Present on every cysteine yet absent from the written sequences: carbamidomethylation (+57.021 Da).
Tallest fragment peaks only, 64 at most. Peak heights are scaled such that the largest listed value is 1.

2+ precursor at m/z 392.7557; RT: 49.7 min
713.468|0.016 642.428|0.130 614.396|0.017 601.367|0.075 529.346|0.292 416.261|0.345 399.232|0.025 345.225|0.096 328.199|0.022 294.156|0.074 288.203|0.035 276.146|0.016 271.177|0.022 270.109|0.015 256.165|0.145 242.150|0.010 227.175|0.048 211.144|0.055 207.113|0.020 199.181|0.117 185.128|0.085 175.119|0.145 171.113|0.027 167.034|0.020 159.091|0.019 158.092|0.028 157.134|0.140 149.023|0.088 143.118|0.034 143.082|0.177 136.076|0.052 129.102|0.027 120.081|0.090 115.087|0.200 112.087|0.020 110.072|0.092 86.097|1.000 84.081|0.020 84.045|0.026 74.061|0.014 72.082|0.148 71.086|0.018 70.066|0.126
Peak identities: [(86.097, "imm L/I"), (112.087, "imm R-NH3"), (115.087, "a2"), (143.082, "b2"), (143.118, "GL-CO internal"), (157.134, "AL-CO internal"), (158.092, "y1-NH3"), (171.113, "GL internal"), (175.119, "y1"), (185.128, "AL internal"), (199.181, "LL-CO internal"), (227.175, "LL internal"), (242.150, "LAG internal"), (256.165, "b3"), (271.177, "y2-NH3"), (288.203, "y2"), (328.199, "y3-NH3"), (345.225, "y3"), (399.232, "y4-NH3"), (416.261, "y4"), (529.346, "y5"), (642.428, "y6"), (713.468, "y7")]
Top hit: AALLAGLR [confident, 99%]
PTMs: none | Calculated mass: 783.4967 Da | Backbone bonds with an ion: 7 of 7 | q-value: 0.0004 | Source protein: DNA helicase (MXAN_0520, Q1DEY4) | Protein positions: 824-831 | Protein's organism: Myxococcus xanthus

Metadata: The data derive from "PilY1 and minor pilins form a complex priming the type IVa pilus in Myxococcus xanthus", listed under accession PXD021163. Origin (species): Myxococcus xanthus DK 1622. The sample was digested using trypsin. MS used: Q Exactive.